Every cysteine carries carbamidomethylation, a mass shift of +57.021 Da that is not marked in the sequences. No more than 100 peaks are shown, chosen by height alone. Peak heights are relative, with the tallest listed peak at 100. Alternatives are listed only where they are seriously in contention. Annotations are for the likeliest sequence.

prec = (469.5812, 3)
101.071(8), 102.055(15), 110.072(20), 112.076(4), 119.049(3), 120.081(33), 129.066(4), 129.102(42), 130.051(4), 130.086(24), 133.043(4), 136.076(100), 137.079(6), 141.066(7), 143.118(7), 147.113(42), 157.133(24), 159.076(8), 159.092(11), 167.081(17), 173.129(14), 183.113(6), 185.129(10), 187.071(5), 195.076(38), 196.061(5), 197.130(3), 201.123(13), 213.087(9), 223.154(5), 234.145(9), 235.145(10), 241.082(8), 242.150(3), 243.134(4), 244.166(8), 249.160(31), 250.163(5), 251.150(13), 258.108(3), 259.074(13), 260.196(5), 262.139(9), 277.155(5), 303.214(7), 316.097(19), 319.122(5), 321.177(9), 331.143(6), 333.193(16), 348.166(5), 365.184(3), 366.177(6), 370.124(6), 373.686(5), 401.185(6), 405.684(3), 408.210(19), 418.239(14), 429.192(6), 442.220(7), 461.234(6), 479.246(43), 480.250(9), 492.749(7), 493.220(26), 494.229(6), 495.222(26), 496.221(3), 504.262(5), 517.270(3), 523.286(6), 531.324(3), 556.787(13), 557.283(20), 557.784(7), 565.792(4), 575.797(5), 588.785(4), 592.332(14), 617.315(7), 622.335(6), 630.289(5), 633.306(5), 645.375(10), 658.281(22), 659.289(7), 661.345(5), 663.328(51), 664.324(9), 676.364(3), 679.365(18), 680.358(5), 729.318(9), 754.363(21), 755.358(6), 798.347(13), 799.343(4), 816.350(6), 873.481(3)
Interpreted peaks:
| m/z | ion |
|---|---|
| 147.113 | y1 |
| 303.214 | y2 |
| 418.239 | y3 |
| 531.324 | y4 |
| 645.375 | y5 |
| 873.481 | y7 |
| 565.792 | y9²⁺ |
| 622.335 | y10²⁺ |
| 277.155 | b2 |
| 129.102 | y1-H2O |
| 130.086 | y1-NH3 |
| 556.787 | y9-H2O²⁺ |
| 557.283 | y9-NH3²⁺ |
| 249.160 | a2 |
| 101.071 | imm Q |
| 102.055 | imm E |
| 136.076 | imm Y |
| 137.079 | imm Y iso1 |
| 250.163 | a2 iso1 |
| 557.784 | y9-NH3²⁺ iso1 |
Ranking: {"YLQEEVNIN[Deamidated]RK": 0.99}
Chemical formula: C61H99N17O21
Monoisotopic mass: 1405.7201 Da
Precursor error: +1.2 ppm
Intensity explained: 31%
Bonds covered: 8 of 10
From protein: Septin-9 (SEPTIN9, Q9UHD8)
Position in protein: 390-400
Species: Homo sapiens
Further peaks fit a co-eluting peptide: HLDEYASIASSSK/3 at m/z 469.90, with y2 234.145, b2 251.150, y3 321.177, b3 366.177, y4 408.210, y5 479.246, b4 495.222, y6 592.332, b5 658.281, y7 679.365, b6 729.318, b7 816.350

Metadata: The origin of the sample is Homo sapiens. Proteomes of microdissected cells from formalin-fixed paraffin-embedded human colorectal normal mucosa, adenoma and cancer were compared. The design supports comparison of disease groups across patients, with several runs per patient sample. Recorded for this sample: material: colorectal tissue, microdissected cells (FFPE); clinical group: adenoma. Protein cleavage by trypsin. Fragmentation: HCD.